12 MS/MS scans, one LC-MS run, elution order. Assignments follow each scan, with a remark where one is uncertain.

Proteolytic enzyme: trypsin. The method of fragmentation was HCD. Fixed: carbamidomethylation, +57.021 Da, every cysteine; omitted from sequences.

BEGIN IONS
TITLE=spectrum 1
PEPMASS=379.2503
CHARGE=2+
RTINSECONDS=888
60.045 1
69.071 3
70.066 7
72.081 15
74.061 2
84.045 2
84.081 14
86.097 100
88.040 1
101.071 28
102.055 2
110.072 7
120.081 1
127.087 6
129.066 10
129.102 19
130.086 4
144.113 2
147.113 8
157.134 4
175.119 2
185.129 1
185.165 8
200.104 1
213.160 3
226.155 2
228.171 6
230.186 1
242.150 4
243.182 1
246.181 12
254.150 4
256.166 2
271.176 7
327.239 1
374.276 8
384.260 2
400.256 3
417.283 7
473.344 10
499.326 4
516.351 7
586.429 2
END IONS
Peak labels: 72.081 imm V, 84.081 imm K-NH3, 86.097 imm L/I, 101.071 a2, 129.066 b2, 129.102 y1-H2O, 130.086 y1-NH3, 147.113 y1, 157.134 internal AI-CO, 185.129 internal AI, 185.165 internal IV-CO, 213.160 internal IV, 228.171 y2-H2O, 242.150 b3, 243.182 internal VK(carb)-CO, 246.181 y2, 271.176 internal VK(carb), 384.260 internal IVK(carb), 400.256 y3-NH3, 417.283 y3, 499.326 y4-NH3, 516.351 y4
Best hit: GAIVK(carb)VK (0.90)
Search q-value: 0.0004

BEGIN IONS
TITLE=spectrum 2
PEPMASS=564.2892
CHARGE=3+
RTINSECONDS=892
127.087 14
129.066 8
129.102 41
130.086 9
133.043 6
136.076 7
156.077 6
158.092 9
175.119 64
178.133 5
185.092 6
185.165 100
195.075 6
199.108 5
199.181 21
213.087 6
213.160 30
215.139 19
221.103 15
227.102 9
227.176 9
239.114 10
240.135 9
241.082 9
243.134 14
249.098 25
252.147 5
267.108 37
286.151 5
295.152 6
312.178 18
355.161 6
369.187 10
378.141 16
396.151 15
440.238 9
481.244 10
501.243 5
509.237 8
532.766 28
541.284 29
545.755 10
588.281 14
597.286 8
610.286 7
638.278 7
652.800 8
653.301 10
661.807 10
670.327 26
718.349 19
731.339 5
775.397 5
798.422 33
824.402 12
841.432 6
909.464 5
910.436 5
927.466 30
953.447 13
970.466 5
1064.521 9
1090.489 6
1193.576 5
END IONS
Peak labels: no assignments
Best hit: unknown

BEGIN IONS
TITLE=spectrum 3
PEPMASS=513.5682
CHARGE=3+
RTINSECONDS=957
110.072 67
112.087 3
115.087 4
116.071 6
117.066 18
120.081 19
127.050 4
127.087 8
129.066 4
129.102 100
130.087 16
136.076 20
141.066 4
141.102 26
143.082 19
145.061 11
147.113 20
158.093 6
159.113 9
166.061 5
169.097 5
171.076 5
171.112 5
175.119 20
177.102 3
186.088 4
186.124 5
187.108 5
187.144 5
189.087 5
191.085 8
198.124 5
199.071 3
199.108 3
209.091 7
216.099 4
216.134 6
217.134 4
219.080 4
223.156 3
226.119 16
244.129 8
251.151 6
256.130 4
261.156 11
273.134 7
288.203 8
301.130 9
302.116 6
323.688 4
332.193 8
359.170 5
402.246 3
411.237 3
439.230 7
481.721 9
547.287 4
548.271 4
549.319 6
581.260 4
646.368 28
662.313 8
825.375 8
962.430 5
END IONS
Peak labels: 110.072 imm H, 117.066 a2, 127.050 b2-H2O, 129.102 y1-H2O, 130.087 y1-NH3, 136.076 imm Y, 145.061 b2, 147.113 y1, 244.129 y2-NH3, 261.156 y2, 332.193 y3, 439.230 internal STIH, 481.721 y8^2, 548.271 y5, 662.313 y6, 825.375 y7, 962.430 y8
Best hit: GSMSTIHYNTN(deam)ANK (0.55); else GSMSTIHYN(deam)TNANK (0.40)

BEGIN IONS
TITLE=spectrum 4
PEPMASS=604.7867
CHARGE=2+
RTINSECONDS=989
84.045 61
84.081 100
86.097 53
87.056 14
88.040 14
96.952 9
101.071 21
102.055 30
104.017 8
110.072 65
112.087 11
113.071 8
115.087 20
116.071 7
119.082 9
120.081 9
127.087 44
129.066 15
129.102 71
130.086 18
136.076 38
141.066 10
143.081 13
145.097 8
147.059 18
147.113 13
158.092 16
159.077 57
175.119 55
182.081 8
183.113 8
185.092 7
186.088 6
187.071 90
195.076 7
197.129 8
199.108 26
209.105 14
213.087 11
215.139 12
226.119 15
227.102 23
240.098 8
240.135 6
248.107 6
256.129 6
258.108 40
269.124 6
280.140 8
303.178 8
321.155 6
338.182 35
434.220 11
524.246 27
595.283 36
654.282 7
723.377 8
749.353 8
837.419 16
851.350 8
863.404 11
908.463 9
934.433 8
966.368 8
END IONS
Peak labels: no assignments
Best hit: unidentified

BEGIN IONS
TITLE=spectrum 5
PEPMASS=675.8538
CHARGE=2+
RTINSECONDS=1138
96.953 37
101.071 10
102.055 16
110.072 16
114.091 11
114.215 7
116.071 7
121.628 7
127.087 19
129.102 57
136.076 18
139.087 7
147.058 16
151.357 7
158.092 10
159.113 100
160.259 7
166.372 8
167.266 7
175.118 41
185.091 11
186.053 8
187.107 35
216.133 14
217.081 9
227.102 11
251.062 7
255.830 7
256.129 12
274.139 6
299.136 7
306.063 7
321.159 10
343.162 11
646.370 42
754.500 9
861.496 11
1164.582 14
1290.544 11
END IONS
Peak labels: 102.055 imm E, 158.092 y1-NH3, 159.113 a2, 175.118 y1, 187.107 b2, 216.133 internal SK, 217.081 internal SE, 227.102 internal EP, 256.129 b3-H2O, 274.139 b3, 343.162 b4-H2O, 646.370 y5
Best hit: SVSSKSEPFNLR (0.45); else SVSSESKPFNLR (0.30)

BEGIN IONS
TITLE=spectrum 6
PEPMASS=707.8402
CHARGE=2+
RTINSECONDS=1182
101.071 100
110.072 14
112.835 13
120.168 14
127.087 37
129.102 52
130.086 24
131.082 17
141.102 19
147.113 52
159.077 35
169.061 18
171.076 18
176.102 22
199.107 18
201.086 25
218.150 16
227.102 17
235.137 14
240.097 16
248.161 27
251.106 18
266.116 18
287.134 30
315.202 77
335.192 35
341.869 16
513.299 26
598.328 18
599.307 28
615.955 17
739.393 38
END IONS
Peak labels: 101.071 imm Q, 129.102 y1-H2O, 130.086 y1-NH3, 131.082 a2, 147.113 y1, 159.077 b2, 248.161 y2, 287.134 b3, 335.192 y3, 599.307 y5
Best hit: TGQAETLDYTSTK (0.99)
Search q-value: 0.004

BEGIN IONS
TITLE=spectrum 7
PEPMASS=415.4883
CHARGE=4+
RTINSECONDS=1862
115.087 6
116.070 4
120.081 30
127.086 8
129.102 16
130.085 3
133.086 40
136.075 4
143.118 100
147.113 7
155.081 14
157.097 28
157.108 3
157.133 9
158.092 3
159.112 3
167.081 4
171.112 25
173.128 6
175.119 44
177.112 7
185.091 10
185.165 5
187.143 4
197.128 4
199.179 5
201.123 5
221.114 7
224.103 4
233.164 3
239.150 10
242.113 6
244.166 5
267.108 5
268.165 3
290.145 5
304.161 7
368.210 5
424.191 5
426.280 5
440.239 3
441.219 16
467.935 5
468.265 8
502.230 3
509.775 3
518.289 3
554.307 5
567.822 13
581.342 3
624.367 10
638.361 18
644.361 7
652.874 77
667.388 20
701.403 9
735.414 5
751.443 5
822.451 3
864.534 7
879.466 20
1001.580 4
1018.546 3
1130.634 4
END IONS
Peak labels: 127.086 internal PG-CO, 143.118 a2, 155.081 internal PG, 157.097 internal SP-CO, 157.108 y1-H2O, 158.092 y1-NH3, 167.081 internal SP-H2O, 171.112 b2, 175.119 y1, 185.091 internal SP, 221.114 y3^2, 224.103 internal SPG-H2O, 242.113 internal SPG, 267.108 internal HE, 268.165 internal PGL, 304.161 y2, 424.191 y3-NH3, 426.280 internal GLVR, 440.239 y7^2, 441.219 y3, 467.935 y12^3, 468.265 y12^3 13C, 509.775 y8-NH3^2, 518.289 y8^2, 554.307 y4, 567.822 y9^2, 624.367 b7, 644.361 y11-NH3^2, 652.874 y11^2, 667.388 y5, 701.403 y12^2, 879.466 y7, 1018.546 y8-NH3
Best hit: AVSPGLVRPDLLHER (0.99)
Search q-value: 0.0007

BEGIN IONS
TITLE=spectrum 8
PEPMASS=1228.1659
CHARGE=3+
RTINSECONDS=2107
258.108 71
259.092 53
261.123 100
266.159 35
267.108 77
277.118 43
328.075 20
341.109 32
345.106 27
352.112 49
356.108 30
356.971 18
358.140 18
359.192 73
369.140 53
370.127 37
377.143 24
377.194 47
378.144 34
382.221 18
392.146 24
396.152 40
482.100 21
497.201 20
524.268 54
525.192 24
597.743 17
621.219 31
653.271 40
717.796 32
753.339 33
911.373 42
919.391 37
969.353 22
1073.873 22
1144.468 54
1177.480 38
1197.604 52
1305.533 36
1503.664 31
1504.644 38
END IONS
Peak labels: 266.159 b2, 345.106 internal DND, 359.192 y3-H2O, 377.143 internal NDF, 377.194 b3-H2O, 378.144 internal EHE-H2O, 392.146 internal FED, 396.152 internal EHE, 524.268 y4, 525.192 internal EHEE, 653.271 b10^2, 717.796 b11^2, 753.339 y6, 919.391 b7, 1144.468 y9, 1177.480 b9, 1305.533 b10, 1503.664 y12
Best hit: HKEHEEEEEQEQEEDENPYVFEDNDFETK via the M+1 peak (0.55); else HKEHEEEEEQEQEEDEN(deam)PYVFEDNDFETK (0.30); else HKEHEEEEEQEQ(deam)EEDENPYVFEDNDFETK (0.05)

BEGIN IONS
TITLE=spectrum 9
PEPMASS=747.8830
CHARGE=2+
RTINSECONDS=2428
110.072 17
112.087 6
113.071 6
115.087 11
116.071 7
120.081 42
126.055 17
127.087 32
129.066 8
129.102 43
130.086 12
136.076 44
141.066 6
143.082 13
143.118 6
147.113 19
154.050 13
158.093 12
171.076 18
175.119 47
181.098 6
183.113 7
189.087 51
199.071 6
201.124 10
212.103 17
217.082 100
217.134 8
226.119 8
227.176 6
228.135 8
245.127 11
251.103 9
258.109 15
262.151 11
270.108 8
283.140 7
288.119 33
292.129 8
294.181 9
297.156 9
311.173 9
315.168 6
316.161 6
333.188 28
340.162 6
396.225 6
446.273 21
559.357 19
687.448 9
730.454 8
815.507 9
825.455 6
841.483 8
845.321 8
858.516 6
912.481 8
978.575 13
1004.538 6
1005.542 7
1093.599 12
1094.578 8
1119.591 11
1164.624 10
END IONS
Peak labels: no assignments
Best hit: no reliable match

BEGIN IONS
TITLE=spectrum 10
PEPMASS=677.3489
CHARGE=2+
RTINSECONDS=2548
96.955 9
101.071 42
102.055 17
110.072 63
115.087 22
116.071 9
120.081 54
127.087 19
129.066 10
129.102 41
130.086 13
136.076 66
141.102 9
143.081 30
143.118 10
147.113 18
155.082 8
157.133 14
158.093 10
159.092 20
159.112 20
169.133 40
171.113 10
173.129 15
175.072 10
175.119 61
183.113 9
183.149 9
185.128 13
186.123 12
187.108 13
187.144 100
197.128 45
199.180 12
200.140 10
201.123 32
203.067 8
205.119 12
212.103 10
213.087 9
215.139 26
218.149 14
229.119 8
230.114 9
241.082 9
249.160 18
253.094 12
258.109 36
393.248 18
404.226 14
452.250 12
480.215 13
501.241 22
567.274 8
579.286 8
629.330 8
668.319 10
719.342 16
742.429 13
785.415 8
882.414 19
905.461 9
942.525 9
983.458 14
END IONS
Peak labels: 101.071 imm Q, 102.055 imm E, 120.081 imm F, 129.102 y1-H2O, 130.086 y1-NH3, 147.113 y1, 187.144 a2, 197.128 b2-H2O, 200.140 y2-H2O, 201.123 y2-NH3, 215.139 b2, 218.149 y2, 452.250 y4, 567.274 y5, 668.319 y6
Best hit: TLQETLTDSFAK (0.99)
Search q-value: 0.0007

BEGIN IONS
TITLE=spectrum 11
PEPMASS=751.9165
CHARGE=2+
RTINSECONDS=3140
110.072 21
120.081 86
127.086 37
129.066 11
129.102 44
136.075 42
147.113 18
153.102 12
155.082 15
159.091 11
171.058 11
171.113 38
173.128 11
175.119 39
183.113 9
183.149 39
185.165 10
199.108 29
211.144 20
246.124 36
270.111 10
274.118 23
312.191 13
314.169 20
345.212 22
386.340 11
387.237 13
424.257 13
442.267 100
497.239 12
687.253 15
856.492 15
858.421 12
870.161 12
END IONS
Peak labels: 120.081 imm F, 127.086 internal PG-CO, 129.102 y1-H2O, 147.113 y1, 155.082 internal PG, 171.113 a2, 183.149 internal PI-CO, 199.108 b2, 211.144 internal PI, 312.191 b3, 345.212 y3, 424.257 y4-H2O, 442.267 y4, 856.492 y8
Best hit: TPIFTSPGFLPPTK (0.90)
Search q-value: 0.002

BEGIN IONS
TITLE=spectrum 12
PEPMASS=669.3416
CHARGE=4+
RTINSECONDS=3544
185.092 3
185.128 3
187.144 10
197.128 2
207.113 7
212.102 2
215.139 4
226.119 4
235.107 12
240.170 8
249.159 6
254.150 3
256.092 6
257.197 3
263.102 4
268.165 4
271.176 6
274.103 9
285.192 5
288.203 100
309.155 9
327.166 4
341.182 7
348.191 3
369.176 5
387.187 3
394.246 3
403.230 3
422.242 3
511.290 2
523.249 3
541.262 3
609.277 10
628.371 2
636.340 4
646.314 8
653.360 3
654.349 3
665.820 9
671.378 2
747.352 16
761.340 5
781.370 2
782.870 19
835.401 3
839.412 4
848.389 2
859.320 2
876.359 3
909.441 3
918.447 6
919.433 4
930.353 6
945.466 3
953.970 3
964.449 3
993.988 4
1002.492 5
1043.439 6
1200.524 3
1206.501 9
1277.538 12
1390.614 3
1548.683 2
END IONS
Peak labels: 185.128 internal IA, 187.144 internal TI-CO, 197.128 internal TI-H2O, 207.113 internal AY-CO, 215.139 internal TI, 226.119 internal PAG, 235.107 internal AY, 256.092 b3-H2O, 257.197 internal IK(carb)-CO, 271.176 y2-NH3, 274.103 b3, 285.192 internal IK(carb), 288.203 y2, 327.166 internal PAGT, 348.191 internal IAY, 369.176 b4-H2O, 387.187 b4, 403.230 y3, 511.290 internal PAGTIA, 541.262 b5-NH3, 609.277 y10^2, 646.314 y5, 653.360 b6-H2O, 654.349 b6-NH3, 665.820 y11^2, 671.378 b6, 747.352 y12^2, 761.340 y6, 782.870 y13^2, 839.412 y14^2, 909.441 y16-H2O^2, 918.447 y16^2, 953.970 y17^2, 993.988 y18-NH3^2, 1002.492 y18^2, 1200.524 y10-NH3
Best hit: GDTIK(carb)LPAGTIAYLANRDDNEDLR (0.90)
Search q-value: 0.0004